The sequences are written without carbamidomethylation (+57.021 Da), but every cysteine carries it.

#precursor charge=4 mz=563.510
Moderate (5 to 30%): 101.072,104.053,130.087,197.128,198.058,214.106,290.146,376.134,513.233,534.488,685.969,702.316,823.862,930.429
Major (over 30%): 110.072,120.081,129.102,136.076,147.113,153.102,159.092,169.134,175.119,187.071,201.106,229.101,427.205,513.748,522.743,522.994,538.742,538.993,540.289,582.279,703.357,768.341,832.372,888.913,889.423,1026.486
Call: VPMM[Oxidation]LQDQEHHWYLHDR
ID confidence: tentative
Close rivals: VPM[Oxidation]MLQDQEHHWYLHDR, tentative
Protein's organism: Homo sapiens | Precursor neutral mass: 2250.011 Da
Explained peaks (first sequence): y1 at 175.12, y2 at 290.15, y3 at 427.21, y3++ at 214.11, y4 at 540.29, y5 at 703.36, y6 at 889.42, y7 at 1026.49, y7++ at 513.75, y8++ at 582.28, y11++ at 768.34, y12++ at 832.37, y13++ at 888.91, y16++++ at 538.74, b2 at 197.13, y10-NH3++ at 702.32, y12-NH3++ at 823.86, a2 at 169.13, internal-PM-CO at 201.11, internal-PM at 229.10, internal-PMM[Oxidation] at 376.13, imm. Q at 101.07, imm. M at 104.05, imm. H at 110.07, imm. Y at 136.08, imm. W at 159.09, y16++++ M+1 at 538.99

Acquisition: Organism(s): Homo sapiens. Recorded for this sample: material: blood plasma. Enzyme: trypsin. Note that fragmentation was by HCD.